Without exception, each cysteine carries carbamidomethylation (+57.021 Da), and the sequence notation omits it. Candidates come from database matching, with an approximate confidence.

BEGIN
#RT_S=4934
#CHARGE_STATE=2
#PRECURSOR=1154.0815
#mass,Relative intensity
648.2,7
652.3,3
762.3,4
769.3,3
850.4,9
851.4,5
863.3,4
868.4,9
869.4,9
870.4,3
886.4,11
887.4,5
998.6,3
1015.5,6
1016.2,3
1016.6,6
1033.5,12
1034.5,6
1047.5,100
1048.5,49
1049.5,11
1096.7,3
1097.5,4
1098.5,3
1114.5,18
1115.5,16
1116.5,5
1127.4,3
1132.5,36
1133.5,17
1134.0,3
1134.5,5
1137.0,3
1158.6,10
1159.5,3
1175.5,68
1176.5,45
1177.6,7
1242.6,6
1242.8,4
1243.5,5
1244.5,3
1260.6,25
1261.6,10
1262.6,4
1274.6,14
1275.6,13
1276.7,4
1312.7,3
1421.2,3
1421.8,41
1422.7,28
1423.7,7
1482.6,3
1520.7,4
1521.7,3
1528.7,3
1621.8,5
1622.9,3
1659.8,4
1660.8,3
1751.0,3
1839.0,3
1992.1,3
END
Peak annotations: 648.2 = y6; 762.3 = y7; 863.3 = y8; 1047.5 = y10; 1175.5 = y11; 1274.6 = y12; 1421.8 = y13; 1520.7 = y14; 1621.8 = y15; 1751.0 = y16; 886.4 = b8; 1033.5 = b9; 1132.5 = b10; 1260.6 = b11; 1659.8 = b15; 1158.6 = y11-17; 769.3 = b7-18; 868.4 = b8-18; 869.4 = b8-17; 1015.5 = b9-18; 1114.5 = b10-18; 1242.6 = b11-18; 1528.7 = b14-17; 870.4 = b8-17 iso1; 887.4 = b8 iso1; 1034.5 = b9 iso1; 1048.5 = y10 iso1; 1133.5 = b10 iso1; 1159.5 = y11-17 iso1; 1176.5 = y11 iso1; 1261.6 = b11 iso1; 1275.6 = y12 iso1; 1422.7 = y13 iso1; 1521.7 = y14 iso1; 1622.9 = y15 iso1; 1660.8 = b15 iso1
Match: EINLSETVFVQPSTNPAYAAR, 65%; or ELNLSETVFVQPSTNPAYAAR, 30%
Measured neutral mass: 2306.148 Da

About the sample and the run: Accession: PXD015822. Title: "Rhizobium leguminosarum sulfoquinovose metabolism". Source organism: Rhizobium cf. leguminosarum. Sample conditions: material: whole cell lysate; treatment: sulfoquinovose. The digestion used trypsin. Fragmentation was carried out by CID, with LTQ Orbitrap Elite as the instrument. Expect fragment mass errors of up to 0.5 m/z.